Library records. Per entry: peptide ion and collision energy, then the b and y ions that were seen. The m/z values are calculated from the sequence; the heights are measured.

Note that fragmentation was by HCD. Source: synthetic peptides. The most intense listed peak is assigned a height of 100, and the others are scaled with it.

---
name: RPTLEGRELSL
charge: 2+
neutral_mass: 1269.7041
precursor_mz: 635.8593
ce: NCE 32
ions:
  132.102: 11  # y1
  219.134: 34  # y2
  254.161: 14  # b2
  355.209: 3  # b3
  405.733: 27  # b7^2+
  468.293: 4  # b4
  470.254: 25  # b8^2+
  526.796: 20  # b9^2+
  557.809: 18  # y10^2+
  570.312: 48  # b10^2+
  597.336: 58  # b5
  654.357: 6  # b6
  674.383: 52  # y6
  803.426: 10  # y7
  916.510: 11  # y8
  1017.557: 23  # y9
  1114.610: 100  # y10

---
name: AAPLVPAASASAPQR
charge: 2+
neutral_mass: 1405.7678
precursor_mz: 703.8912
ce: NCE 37
ions:
  143.081: 1  # b2
  175.119: 2  # y1
  240.134: 19  # b3
  353.218: 10  # b4
  400.230: 4  # y3
  452.287: 2  # b5
  471.267: 3  # y4
  478.251: 2  # y10^2+
  558.299: 2  # y5
  629.337: 2  # y6
  716.369: 5  # y7
  787.406: 5  # y8
  858.443: 5  # y9
  955.496: 100  # y10
  1054.564: 6  # y11
  1167.648: 2  # y12
  1264.701: 1  # y13

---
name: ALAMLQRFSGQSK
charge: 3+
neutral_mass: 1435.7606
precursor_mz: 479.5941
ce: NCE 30
ions:
  147.113: 5  # y1
  185.128: 20  # b2
  234.145: 9  # y2
  256.166: 5  # b3
  362.203: 1  # y3
  387.206: 1  # b4
  405.217: 1  # y7^2+
  419.225: 3  # y4
  469.246: 5  # y8^2+
  506.257: 2  # y5
  525.788: 17  # y9^2+
  591.308: 29  # y10^2+
  626.827: 100  # y11^2+
  653.325: 2  # y6
  683.369: 6  # y12^2+
  809.426: 2  # y7
  937.485: 3  # y8
  1050.569: 3  # y9

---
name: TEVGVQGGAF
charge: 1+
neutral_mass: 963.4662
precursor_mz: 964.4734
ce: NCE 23
ions:
  166.086: 1  # y1
  231.098: 4  # b2
  237.123: 1  # y2
  294.145: 1  # y3
  330.166: 6  # b3
  351.166: 2  # y4
  387.187: 13  # b4
  479.225: 100  # y5
  486.256: 31  # b5
  578.293: 13  # y6
  614.314: 57  # b6
  635.315: 37  # y7
  671.336: 25  # b7
  728.357: 22  # b8
  734.383: 53  # y8
  799.394: 81  # b9
  863.426: 1  # y9

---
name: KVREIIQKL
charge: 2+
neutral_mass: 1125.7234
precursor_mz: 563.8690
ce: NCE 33
ions:
  132.102: 3  # y1
  257.161: 6  # b4^2+
  260.197: 35  # y2
  313.703: 4  # b5^2+
  370.245: 16  # b6^2+
  384.272: 3  # b3
  434.274: 14  # b7^2+
  498.322: 38  # b8^2+
  513.314: 5  # b4
  626.398: 20  # b5
  739.482: 54  # b6
  867.541: 100  # b7
  995.636: 4  # b8

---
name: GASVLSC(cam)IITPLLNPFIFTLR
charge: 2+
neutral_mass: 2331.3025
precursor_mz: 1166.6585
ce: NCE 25
ions:
  175.119: 4  # y1
  288.203: 1  # y2
  315.166: 4  # b4
  389.251: 4  # y3
  428.250: 5  # b5
  515.282: 3  # b6
  536.319: 10  # y4
  649.403: 1  # y5
  675.313: 8  # b7
  788.397: 16  # b8
  893.524: 18  # y7
  901.481: 12  # b9
  1002.529: 16  # b10
  1007.567: 16  # y8
  1009.579: 1  # y17^2+
  1102.629: 1  # y19^2+
  1120.651: 5  # y9
  1212.666: 1  # b12
  1233.735: 2  # y10
  1325.750: 1  # b13
  1330.788: 100  # y11
  1431.836: 60  # y12
  1439.793: 2  # b14
  1544.920: 42  # y13
  1658.004: 10  # y14
  1818.035: 5  # y15
  1905.067: 8  # y16

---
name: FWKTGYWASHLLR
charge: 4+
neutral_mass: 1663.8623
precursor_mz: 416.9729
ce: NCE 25
ions:
  175.119: 7  # y1
  201.147: 1  # y3^2+
  269.677: 13  # y4^2+
  288.203: 15  # y2
  294.836: 4  # y7^3+
  310.663: 1  # b5^2+
  313.193: 12  # y5^2+
  334.155: 8  # b2
  348.711: 27  # y6^2+
  392.195: 1  # b6^2+
  401.287: 26  # y3
  401.880: 1  # y10^3+
  441.751: 42  # y7^2+
  444.579: 43  # y11^3+
  462.250: 1  # b3
  485.235: 2  # b7^2+
  506.605: 100  # y12^3+
  520.753: 1  # b8^2+
  523.283: 9  # y8^2+
  538.346: 15  # y4
  551.793: 17  # y9^2+
  563.298: 1  # b4
  564.269: 1  # b9^2+
  602.317: 85  # y10^2+
  625.378: 27  # y5
  666.365: 23  # y11^2+
  696.415: 22  # y6
  783.382: 4  # b6
  882.494: 9  # y7

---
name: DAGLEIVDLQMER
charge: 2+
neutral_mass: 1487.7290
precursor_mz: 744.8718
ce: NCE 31
ions:
  175.119: 14  # y1
  187.071: 22  # b2
  244.093: 94  # b3
  304.162: 6  # y2
  357.177: 31  # b4
  435.202: 11  # y3
  486.219: 42  # b5
  563.261: 17  # y4
  599.304: 13  # b6
  676.345: 37  # y5
  698.372: 4  # b7
  791.372: 63  # y6
  813.399: 2  # b8
  890.440: 100  # y7
  926.483: 1  # b9
  1003.524: 68  # y8
  1132.567: 73  # y9
  1245.651: 3  # y10
  1302.672: 5  # y11

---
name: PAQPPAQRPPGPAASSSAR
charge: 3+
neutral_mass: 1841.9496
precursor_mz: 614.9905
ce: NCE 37
ions:
  169.097: 18  # b2
  175.119: 9  # y1
  297.156: 23  # b3
  394.208: 3  # b4
  499.257: 3  # y11^2+
  577.307: 3  # y12^2+
  578.289: 3  # y6
  641.337: 4  # y13^2+
  676.855: 7  # y14^2+
  725.381: 46  # y15^2+
  773.908: 100  # y16^2+
  837.937: 3  # y17^2+
  873.456: 8  # y18^2+
  900.453: 3  # y10
  997.506: 15  # y11

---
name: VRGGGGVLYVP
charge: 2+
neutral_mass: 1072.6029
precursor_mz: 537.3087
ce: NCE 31
ions:
  116.071: 69  # y1
  215.139: 15  # y2
  348.711: 10  # b8^2+
  430.243: 3  # b9^2+
  583.331: 21  # b7
  696.415: 83  # b8
  859.478: 100  # b9
  958.547: 54  # b10

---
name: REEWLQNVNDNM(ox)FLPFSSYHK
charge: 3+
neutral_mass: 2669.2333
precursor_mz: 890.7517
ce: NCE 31
ions:
  147.113: 10  # y1
  284.172: 29  # y2
  286.151: 7  # b2
  357.682: 3  # b5^2+
  415.194: 18  # b3
  433.214: 10  # y7^2+
  447.235: 7  # y3
  478.733: 3  # b7^2+
  489.756: 3  # y8^2+
  528.267: 7  # b8^2+
  534.267: 8  # y4
  601.273: 28  # b4
  621.299: 19  # y5
  699.823: 3  # b11^2+
  714.357: 39  # b5
  768.367: 13  # y6
  773.341: 12  # b12^2+
  842.416: 42  # b6
  865.420: 100  # y7
  956.458: 35  # b7
  978.504: 15  # y8
  1055.527: 22  # b8
  1125.573: 11  # y9
  1169.570: 10  # b9
  1272.608: 3  # y10
  1284.597: 17  # b10
  1398.640: 7  # b11
  1714.789: 2  # y14

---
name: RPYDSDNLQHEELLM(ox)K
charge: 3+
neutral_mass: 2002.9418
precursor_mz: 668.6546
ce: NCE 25
ions:
  147.113: 33  # y1
  294.148: 37  # y2
  407.232: 13  # y3
  424.680: 14  # b7^2+
  458.234: 64  # y7^2+
  481.222: 25  # b8^2+
  520.316: 11  # y4
  522.263: 6  # y8^2+
  532.251: 41  # b4
  545.252: 12  # b9^2+
  578.805: 12  # y9^2+
  613.781: 65  # b10^2+
  635.827: 86  # y10^2+
  649.359: 16  # y5
  678.302: 43  # b11^2+
  734.310: 71  # b6
  736.856: 33  # y12^2+
  742.824: 61  # b12^2+
  778.401: 44  # y6
  799.366: 100  # b13^2+
  848.353: 58  # b7
  855.908: 97  # b14^2+
  915.460: 58  # y7
  924.428: 17  # y15^2+
  929.425: 43  # b15^2+
  961.437: 44  # b8
  1043.519: 13  # y8
  1089.496: 43  # b9

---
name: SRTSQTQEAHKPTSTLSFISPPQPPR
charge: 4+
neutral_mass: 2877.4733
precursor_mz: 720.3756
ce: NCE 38
ions:
  175.119: 36  # y1
  272.172: 4  # y2
  297.672: 14  # y5^2+
  346.198: 34  # y6^2+
  369.224: 39  # y3
  497.283: 12  # y4
  560.279: 11  # b5
  563.306: 6  # y10^2+
  563.765: 9  # b10^2+
  594.336: 55  # y5
  627.813: 17  # b11^2+
  661.326: 6  # b6
  676.339: 4  # b12^2+
  691.389: 97  # y6
  726.863: 7  # b13^2+
  778.421: 100  # y7
  789.385: 10  # b7
  820.903: 6  # b15^2+
  877.445: 6  # b16^2+
  891.505: 19  # y8
  918.428: 15  # b8
  920.961: 12  # b17^2+
  989.465: 20  # b9
  994.495: 8  # b18^2+
  1125.605: 7  # y10
  1126.524: 28  # b10
  1254.619: 14  # b11
  1255.635: 9  # b23^2+